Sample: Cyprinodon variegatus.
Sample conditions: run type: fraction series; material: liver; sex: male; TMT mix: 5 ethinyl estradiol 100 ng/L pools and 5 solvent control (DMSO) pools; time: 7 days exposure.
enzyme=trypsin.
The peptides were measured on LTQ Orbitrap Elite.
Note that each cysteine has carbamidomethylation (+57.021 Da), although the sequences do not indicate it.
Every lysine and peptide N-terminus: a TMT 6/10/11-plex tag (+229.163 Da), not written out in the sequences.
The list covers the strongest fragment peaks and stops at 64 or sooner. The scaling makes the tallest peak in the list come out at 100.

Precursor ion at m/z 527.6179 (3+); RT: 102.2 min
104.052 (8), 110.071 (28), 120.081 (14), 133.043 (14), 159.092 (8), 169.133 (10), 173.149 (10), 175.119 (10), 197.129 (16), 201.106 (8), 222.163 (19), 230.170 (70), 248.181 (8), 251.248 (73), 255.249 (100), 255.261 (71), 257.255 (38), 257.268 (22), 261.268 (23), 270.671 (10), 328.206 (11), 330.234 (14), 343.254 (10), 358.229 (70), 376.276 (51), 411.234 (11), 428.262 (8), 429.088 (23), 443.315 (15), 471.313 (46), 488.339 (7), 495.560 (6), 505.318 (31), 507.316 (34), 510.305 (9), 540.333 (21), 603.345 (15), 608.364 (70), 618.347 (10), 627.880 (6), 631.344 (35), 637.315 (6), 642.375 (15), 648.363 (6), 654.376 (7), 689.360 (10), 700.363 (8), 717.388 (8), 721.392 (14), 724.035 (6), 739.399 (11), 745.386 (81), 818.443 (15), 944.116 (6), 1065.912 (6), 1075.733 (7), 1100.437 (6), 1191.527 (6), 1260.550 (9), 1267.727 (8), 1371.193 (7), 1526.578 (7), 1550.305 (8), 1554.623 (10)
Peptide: QICNPMTMK
Reliability: secure
Molecular formula: C61[13C]8H119N15[15N]2O18S3 | Monoisotopic mass: 1579.8290 Da | Precursor error: +1.8 ppm | Cleavages seen: 8 of 8 | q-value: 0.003 | Protein: Alanine--glyoxylate aminotransferase 2, mitochondrial (A0A3Q2D6X2) | Location: 76-84 | Neutral mass: 1579.832 Da | Stretches of unproven order: none
Peak assignments:
Imm-M: 104.052
Imm-C(cam): 133.043
whole tag: 230.170
a1: 330.234
b1: 358.229
y1: 376.276
a2: 443.315
b2: 471.313
y2: 507.316
a3: 603.345
y3: 608.364
b3: 631.344
a4: 717.388
y4-H2O: 721.392
y4: 739.399
b4: 745.386
y5-H2O: 818.443